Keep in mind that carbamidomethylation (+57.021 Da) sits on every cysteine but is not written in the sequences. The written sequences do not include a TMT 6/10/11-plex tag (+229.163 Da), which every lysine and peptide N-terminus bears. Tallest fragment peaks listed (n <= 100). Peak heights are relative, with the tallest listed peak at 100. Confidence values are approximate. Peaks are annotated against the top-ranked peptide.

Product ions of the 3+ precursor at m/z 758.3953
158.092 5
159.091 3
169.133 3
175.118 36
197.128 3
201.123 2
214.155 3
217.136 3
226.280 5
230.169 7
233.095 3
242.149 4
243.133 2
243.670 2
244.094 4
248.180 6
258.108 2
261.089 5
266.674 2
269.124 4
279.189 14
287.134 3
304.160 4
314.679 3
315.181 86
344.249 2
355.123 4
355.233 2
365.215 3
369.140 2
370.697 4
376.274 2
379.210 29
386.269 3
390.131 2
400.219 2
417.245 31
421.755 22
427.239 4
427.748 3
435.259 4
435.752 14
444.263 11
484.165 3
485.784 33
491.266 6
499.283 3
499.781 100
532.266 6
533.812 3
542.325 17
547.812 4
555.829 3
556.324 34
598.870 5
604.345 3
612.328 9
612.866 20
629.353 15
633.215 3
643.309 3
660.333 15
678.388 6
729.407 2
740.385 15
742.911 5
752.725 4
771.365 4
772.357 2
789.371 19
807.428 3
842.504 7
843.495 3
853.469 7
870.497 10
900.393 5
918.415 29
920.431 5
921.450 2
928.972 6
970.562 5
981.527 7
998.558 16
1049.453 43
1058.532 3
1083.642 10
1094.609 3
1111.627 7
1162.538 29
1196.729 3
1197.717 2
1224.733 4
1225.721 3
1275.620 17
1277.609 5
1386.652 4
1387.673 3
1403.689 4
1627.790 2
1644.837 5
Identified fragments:
| m/z | ion |
|---|---|
| 499.781 | b6 2+ |
| 315.181 | b3 2+ |
| 1049.453 | y8 |
| 175.118 | y1 |
| 556.324 | b7 2+ |
| 417.245 | y3 |
| 918.415 | y7 |
| 379.210 | b4 2+ |
| 1162.538 | y9 |
| 612.866 | b8 2+ |
| 789.371 | y6 |
| 1275.620 | y10 |
| 998.558 | b6 |
| 629.353 | b3 |
| 660.333 | y5 |
| 740.385 | b4-NH3 |
| 435.752 | b5 2+ |
| 870.497 | b5 |
| 1083.642 | a7 |
| 612.328 | b3-NH3 |
| 842.504 | a5 |
| 853.469 | b5-NH3 |
| 1111.627 | b7 |
| 230.169 | intact tag |
| 981.527 | b6-NH3 |
| 532.266 | y4 |
| 678.388 | b9 2+ |
| 491.266 | b6-NH3 2+ |
| 928.972 | b13 2+ |
| 970.562 | a6 |
| 261.089 | int(ME) |
| 742.911 | b10 2+ |
| 158.092 | y1-NH3 |
| 1644.837 | y13 |
| 900.393 | y7-H2O |
| 304.160 | y2 |
| 1224.733 | b8 |
| 370.697 | b4-NH3 2+ |
| 242.149 | int(QL) |
| 244.094 | int(QD) |
| 1403.689 | y11 |
| 771.365 | y6-H2O |
| 752.725 | prec-NH3 3+ |
| 427.239 | b5-NH3 2+ |
| 1386.652 | y11-NH3 |
| 547.812 | b7-NH3 2+ |
| 1196.729 | a8 |
| 287.134 | y2-NH3 |
| 807.428 | b11 2+ |
| 386.269 | b1 |
| 643.309 | y5-NH3 |
| 1094.609 | b7-NH3 |
| 604.345 | b8-NH3 2+ |
| 233.095 | int(ME-CO) |
| 214.155 | int(QL-CO) |
| 390.131 | int(MEE) |
| 400.219 | y3-NH3 |
| 355.233 | int(LQL) |
| 243.133 | int(LE) |
| 1627.790 | y13-NH3 |
| 258.108 | int(EQ) |
Leading candidate: RQDQLQLLMEEQDLER
Certainty: 0.99
Molecular formula: C92[13C]4H162N27[15N]O33S; Calculated monoisotopic mass: 2272.1684 Da; Precursor error: -1.9 ppm; Backbone bonds with an ion: 14 of 15; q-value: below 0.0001; Protein's organism: Homo sapiens; Order not fixed by the main ion series: Q2-D3

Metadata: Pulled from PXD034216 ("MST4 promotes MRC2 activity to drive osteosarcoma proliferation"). organism=Homo sapiens. Experimental condition: strain: SaOS-2; material: osteosarcoma cells; tmt mix: MST4 overexpression and empty vector control, three replicates each. Digestion: trypsin. Recorded with HCD fragmentation (instrument: Orbitrap Fusion).